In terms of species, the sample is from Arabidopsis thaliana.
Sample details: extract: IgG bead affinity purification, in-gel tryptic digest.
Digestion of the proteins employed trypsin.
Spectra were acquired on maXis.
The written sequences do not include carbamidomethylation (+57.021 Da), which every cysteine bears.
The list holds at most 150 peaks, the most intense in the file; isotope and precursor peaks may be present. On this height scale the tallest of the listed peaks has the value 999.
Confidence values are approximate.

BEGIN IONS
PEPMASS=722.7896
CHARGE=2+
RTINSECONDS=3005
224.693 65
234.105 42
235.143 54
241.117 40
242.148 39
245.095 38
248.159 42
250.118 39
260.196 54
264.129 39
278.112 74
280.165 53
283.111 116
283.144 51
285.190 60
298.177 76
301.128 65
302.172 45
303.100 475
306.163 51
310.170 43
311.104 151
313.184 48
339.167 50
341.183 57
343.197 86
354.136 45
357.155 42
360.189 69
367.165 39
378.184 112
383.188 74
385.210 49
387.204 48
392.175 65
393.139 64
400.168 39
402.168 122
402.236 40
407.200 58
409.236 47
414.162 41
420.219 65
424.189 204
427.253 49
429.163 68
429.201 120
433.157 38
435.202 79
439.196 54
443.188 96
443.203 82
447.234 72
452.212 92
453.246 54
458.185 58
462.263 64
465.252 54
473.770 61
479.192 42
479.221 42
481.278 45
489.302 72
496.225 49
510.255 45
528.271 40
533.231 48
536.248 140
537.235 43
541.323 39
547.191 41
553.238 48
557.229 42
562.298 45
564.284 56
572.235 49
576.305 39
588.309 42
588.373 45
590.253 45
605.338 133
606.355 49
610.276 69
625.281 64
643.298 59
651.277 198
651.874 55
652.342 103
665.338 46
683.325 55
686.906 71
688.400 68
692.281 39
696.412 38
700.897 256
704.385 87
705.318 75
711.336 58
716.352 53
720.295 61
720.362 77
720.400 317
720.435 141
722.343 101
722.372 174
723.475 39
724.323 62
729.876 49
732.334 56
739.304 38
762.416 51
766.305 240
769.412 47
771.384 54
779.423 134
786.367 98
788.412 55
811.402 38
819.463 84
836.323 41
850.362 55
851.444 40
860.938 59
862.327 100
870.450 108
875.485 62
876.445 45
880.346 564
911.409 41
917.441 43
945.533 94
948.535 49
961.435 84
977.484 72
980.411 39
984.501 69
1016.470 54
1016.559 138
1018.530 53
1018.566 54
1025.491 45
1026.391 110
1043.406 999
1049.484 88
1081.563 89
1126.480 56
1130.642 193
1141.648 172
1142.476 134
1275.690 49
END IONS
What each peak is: 306.163 [y2+ +MR] | 435.202 [y3+ +E] | 536.248 [y4+ +T] | 651.277 [y5+ +D] | 766.305 [y6+ +D] | 880.346 [y7+ +N] | 1043.406 [y8+ +Y] | 1142.476 [y9+ +V] | 303.100 [b2+ +(+42.01)-ME] | 402.168 [b3+ +V] | 862.327 [y7-H2O+] | 1026.391 [y8-NH3+] | 393.139 [int(YND)]
Candidate sequences:
* (+42.01)-MEVYNDDTEMR (99%)
Calculated mass: 1443.5646 Da
Mass error: +0.0 ppm
Bond coverage: 8 of 10
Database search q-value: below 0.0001